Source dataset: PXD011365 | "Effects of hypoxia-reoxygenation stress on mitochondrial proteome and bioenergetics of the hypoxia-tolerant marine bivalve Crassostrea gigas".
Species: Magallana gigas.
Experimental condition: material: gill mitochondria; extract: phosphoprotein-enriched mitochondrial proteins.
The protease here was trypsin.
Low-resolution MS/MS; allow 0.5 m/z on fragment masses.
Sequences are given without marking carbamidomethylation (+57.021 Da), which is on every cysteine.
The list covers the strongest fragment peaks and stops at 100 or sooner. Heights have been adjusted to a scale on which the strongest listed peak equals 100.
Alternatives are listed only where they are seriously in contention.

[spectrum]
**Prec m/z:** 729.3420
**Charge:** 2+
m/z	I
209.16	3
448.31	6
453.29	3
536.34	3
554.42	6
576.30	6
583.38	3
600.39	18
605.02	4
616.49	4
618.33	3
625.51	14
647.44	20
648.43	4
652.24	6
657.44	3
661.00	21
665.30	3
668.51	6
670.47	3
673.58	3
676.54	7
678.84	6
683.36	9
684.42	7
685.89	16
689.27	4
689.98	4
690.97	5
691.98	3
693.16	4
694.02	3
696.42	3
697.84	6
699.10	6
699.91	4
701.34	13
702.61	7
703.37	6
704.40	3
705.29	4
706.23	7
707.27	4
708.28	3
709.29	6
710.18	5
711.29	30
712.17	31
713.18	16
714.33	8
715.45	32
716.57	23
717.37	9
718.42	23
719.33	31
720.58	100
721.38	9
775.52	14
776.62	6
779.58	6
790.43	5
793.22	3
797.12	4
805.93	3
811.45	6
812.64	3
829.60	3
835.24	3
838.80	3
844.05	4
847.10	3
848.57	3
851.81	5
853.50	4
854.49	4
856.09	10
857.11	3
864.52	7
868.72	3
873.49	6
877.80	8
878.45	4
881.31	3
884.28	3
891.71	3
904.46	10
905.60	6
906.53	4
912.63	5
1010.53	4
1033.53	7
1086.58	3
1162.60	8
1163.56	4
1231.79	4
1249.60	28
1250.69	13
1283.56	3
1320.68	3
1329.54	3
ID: HASEEEKAQMAAR, almost certain
Modified residues: none | Intensity explained: 39% | Backbone bonds with an ion: 10 of 12 | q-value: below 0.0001 | Order taken from the database: M10-A12
Assignments: 448.31 is y4+ | 576.30 is y5+ | 647.44 is y6+ | 775.52 is y7+ | 904.46 is y8+ | 1033.53 is y9+ | 1162.60 is y10+ | 1249.60 is y11+ | 625.51 is y11++ | 1320.68 is y12+ | 661.00 is y12++ | 209.16 is b2+ | 554.42 is b5+ | 683.36 is b6+ | 811.45 is b7+ | 1010.53 is b9+ | 1283.56 is b12+ | 536.34 is b5-H2O+ | 665.30 is b6-H2O+ | 864.52 is b8-H2O+ | 854.49 is a8+ | 720.58 is prec-H2O++ | 648.43 is y6+ isotope | 776.62 is y7+ isotope | 812.64 is b7+ isotope | 905.60 is y8+ isotope | 1163.56 is y10+ isotope | 1250.69 is y11+ isotope